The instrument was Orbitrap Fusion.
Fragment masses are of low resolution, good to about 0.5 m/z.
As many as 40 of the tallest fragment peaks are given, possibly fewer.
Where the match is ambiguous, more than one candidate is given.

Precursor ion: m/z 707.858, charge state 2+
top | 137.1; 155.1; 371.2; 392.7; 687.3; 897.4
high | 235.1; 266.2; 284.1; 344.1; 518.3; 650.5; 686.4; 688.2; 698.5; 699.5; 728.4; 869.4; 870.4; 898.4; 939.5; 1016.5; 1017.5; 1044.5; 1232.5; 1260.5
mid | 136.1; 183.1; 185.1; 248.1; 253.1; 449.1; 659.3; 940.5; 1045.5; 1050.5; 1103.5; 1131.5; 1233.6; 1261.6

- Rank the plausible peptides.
  DR(+10.01)YGGQPLFSEK(+8.01) - almost certain, 99%

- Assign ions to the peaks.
  * 136.1 = Imm-Y
* 137.1 = y1-H2O
* 155.1 = y1
* 266.2 = y2-H2O
* 284.1 = y2
* 344.1 = b6++
* 371.2 = y3
* 392.7 = b7++
* 449.1 = b8++
* 518.3 = y4
* 650.5 = y11++
* 659.3 = a6
* 687.3 = b6
* 688.2 = b6 isotope
* 728.4 = y6
* 897.4 = b8
* 898.4 = b8 isotope
* 1044.5 = b9
* 1045.5 = b9 isotope
* 1103.5 = a10
* 1131.5 = b10
* 1232.5 = a11
* 1260.5 = b11
* 1261.6 = b11 isotope

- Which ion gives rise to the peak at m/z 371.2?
  The signal at m/z 371.2 corresponds to y3, namely the last 3 residues (SEK), charge 1+.

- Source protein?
  Heterogeneous nuclear ribonucleoprotein U-like protein 2 (HNRNPUL2, Q1KMD3), residues 262 to 273.

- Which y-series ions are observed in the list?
  y1, y2, y3, y4, y6 and y11.